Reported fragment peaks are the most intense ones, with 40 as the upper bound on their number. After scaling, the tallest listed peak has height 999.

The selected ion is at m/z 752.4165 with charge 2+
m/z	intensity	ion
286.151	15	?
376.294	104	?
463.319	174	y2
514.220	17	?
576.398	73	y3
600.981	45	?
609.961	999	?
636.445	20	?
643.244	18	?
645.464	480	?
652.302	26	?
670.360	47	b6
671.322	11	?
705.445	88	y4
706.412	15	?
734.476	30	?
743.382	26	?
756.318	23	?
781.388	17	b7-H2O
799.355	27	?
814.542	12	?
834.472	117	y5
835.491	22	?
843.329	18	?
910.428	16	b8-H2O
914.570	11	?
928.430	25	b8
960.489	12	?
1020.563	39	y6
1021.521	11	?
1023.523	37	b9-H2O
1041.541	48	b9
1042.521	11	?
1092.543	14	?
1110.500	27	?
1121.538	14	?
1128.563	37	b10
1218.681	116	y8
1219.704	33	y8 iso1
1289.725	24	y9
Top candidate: TLAPTWEELSK(tmt), probability 0.99
Mods: a TMT 6/10/11-plex tag on K11
Theoretical neutral mass: 1502.8183 Da
Backbone bonds with an ion: 8 of 10
Protein match: Thioredoxin domain-containing protein 5 (TXNDC5, Q8NBS9)
Location: 355-365
Measured neutral mass: 1502.818 Da

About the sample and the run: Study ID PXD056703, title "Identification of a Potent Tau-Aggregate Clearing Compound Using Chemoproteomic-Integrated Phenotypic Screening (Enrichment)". The sample originates from Homo sapiens. Sample conditions: strain: SH-SY5Y; material: cell lysate; extract: streptavidin enrichment of probe-labelled proteins. The digest was prepared with trypsin. The mass spectrometer used was Orbitrap Fusion Lumos, with CID as the fragmentation method.